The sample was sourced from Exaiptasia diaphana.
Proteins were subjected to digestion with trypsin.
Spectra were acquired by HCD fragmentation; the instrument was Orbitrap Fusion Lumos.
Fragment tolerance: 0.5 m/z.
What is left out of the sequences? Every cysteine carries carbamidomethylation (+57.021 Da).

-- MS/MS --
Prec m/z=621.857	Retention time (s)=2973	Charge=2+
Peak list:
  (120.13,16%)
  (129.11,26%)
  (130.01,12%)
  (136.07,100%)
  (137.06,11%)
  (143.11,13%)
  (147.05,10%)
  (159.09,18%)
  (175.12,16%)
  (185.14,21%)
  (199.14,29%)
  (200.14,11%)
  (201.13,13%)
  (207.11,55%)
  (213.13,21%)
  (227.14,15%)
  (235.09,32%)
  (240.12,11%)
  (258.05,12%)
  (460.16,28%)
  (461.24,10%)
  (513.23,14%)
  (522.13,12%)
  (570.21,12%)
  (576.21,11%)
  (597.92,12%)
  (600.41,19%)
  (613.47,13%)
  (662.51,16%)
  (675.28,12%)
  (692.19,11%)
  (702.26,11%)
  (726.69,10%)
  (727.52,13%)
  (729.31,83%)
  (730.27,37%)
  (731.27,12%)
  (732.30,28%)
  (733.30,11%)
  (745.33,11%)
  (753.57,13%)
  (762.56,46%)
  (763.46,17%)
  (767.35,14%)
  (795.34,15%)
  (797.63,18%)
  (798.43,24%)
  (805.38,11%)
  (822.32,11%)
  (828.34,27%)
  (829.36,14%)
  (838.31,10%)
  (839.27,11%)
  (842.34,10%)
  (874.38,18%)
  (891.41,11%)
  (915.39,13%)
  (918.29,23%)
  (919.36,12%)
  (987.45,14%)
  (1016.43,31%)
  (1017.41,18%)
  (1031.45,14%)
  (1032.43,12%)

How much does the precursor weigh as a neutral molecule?
Computed: 1241.699 Da. Method: (m/z − 1.00728) × 2.

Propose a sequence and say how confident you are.
LITSVESPQLR
Chance of being right: 0.99

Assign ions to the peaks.
ion	m/z
y1	175.12
a2	199.14
b2	227.14
y4	513.23
y5	600.41
y6	729.31
y7	828.34
y7 isotope	829.36
y8	915.39
y9	1016.43
y9 isotope	1017.41

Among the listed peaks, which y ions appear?
y1, y4, y5, y6, y7, y8 and y9.

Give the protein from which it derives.
Serine/threonine-protein phosphatase 6 regulatory subunit 3-like (A0A913YR15), residues 169 to 179; number of other genes with the same peptide: 2.